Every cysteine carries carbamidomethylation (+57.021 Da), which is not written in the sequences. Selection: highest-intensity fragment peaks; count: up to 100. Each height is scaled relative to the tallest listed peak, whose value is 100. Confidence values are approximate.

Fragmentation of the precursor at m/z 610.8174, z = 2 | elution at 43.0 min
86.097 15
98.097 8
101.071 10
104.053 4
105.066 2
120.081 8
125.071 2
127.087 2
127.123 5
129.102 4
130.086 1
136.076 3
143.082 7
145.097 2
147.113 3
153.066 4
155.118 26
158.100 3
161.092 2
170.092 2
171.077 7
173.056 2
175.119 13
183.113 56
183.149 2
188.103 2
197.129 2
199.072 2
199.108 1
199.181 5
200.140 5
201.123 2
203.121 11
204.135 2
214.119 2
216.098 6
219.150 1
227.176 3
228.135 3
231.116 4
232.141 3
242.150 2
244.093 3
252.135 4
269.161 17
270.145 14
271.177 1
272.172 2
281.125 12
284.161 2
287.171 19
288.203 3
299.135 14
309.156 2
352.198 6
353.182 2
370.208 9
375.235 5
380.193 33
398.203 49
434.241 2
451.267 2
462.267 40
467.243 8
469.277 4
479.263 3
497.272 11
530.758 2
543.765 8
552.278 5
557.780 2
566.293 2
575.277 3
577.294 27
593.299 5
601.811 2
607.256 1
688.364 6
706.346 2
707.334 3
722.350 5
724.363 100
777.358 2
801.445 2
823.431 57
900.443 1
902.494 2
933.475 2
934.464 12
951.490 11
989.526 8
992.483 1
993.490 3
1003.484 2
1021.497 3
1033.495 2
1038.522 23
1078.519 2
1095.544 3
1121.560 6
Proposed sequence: (+26)-VGSQVFDSSLR
Estimated confidence: 90%
Other candidates: none
Mods: an acetaldehyde adduct on the N-terminus | Precursor mass error: +0.4 ppm | Bond coverage: 10 of 10 | Protein match: ATP synthase subunit delta (atpH, P27180) | Protein positions: 161-171 | Observed mass: 1219.620 Da
Fragment ions: 175.119: y1, 288.203: y2, 375.235: y3, 462.267: y4, 577.294: y5, 724.363: y6, 823.431: y7, 951.490: y8, 1038.522: y9, 1095.544: y10, 183.113: b2, 270.145: b3, 398.203: b4, 497.272: b5, 271.177: y2-NH3, 706.346: y6-H2O, 707.334: y6-NH3, 933.475: y8-H2O, 934.464: y8-NH3, 467.243: y8-H2O++, 1021.497: y9-NH3, 1078.519: y10-NH3, 252.135: b3-H2O, 380.193: b4-H2O, 479.263: b5-H2O, 98.097: a1, 155.118: a2, 242.150: a3, 370.208: a4, 469.277: a5, 601.811: precursor-H2O++, 188.103: internal SQ-CO, 200.140: internal QV-CO, 201.123: internal SL, 216.098: internal SQ, 228.135: internal QV, 86.097: imm. L/I, 101.071: imm. Q, 120.081: imm. F

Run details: Organism(s): Synechocystis sp. PCC 6803 substr. GT-I. Conditions of this sample: strain: PCC 6803 substrain GT-I; material: cells; medium: BG-11; setting: turbidostat photobioreactor, artificial day-night light regime, 7% CO2. Peptides were generated by digestion with trypsin. Mass spectrometer Q Exactive HF, fragmentation HCD.